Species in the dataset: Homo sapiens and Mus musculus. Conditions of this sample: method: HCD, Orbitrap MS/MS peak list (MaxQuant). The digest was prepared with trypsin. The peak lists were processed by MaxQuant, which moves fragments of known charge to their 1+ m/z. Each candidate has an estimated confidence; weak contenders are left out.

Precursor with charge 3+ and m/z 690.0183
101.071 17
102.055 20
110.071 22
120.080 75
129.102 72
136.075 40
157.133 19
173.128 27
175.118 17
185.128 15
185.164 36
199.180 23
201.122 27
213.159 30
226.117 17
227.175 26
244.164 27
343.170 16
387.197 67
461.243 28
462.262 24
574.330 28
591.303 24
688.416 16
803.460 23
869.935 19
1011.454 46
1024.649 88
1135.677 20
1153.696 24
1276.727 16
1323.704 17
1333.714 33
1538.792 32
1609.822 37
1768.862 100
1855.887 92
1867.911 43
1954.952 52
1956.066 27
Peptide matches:
1. LSEEASQALIEAYVNM[Oxidation]RK - fairly high, 90%
Molecular formula: C88H146N24O31S
Calculated mass: 2067.0307 Da
Error: +1.2 ppm
Share of listed intensity explained: 29%
Bonds covered: 6 of 17
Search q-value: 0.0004
Protein match: DNA replication licensing factor MCM4 (Mcm4, P49717)
Position in protein: 701-718
Protein's organism: Mus musculus
Residues whose order the peaks leave open: S6-Q7, A8-K18
Marked peaks:
* 1323.704 = y11
* 1538.792 = y13 +SQ
* 1609.822 = y14 +A
* 869.935 = y15 2+ +E
* 1867.911 = y16 +E
* 1954.952 = y17 +S
* 201.122 = b2 +LS
* 129.102 = y1-H2O
* 173.128 = a2
* 101.071 = Q immonium
* 102.055 = E immonium
* 136.075 = Y immonium